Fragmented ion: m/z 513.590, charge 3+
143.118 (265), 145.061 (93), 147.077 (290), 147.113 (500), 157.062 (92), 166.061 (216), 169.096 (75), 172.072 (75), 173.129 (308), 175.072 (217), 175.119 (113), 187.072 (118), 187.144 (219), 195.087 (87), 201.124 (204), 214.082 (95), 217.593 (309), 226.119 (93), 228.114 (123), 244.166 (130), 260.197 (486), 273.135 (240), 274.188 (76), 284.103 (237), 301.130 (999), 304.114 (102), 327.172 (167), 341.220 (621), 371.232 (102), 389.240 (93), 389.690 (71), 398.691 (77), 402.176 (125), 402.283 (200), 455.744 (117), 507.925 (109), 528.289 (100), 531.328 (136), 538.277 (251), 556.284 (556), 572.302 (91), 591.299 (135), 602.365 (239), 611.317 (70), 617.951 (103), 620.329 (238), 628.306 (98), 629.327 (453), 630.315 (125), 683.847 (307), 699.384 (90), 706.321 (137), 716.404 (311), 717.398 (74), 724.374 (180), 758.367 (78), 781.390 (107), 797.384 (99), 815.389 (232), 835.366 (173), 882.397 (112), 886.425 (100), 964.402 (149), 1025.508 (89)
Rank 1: SRAPGSPAGEGSGSPPK [0.99]
Calculated monoisotopic mass: 1537.7485 Da
Matched intensity: 31%
Bond coverage: 9 of 16
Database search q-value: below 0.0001
Taxon: Bos taurus
Peak identities: y1 at 147.113; y2 at 244.166; y3 at 341.220; y6 at 572.302; y7 at 629.327; y8 at 758.367; y9 at 815.389; y10 at 886.425; b6 at 556.284; b7^2 at 327.172; b8 at 724.374; b9 at 781.390; y7-18 at 611.317; y9-18 at 797.384; b6-18 at 538.277; a6 at 528.289; internal-APG at 226.119

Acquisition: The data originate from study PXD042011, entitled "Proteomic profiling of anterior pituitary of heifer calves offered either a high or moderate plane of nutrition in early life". Origin (species): Bos taurus. Protease: trypsin. Setup: Q Exactive HF, HCD.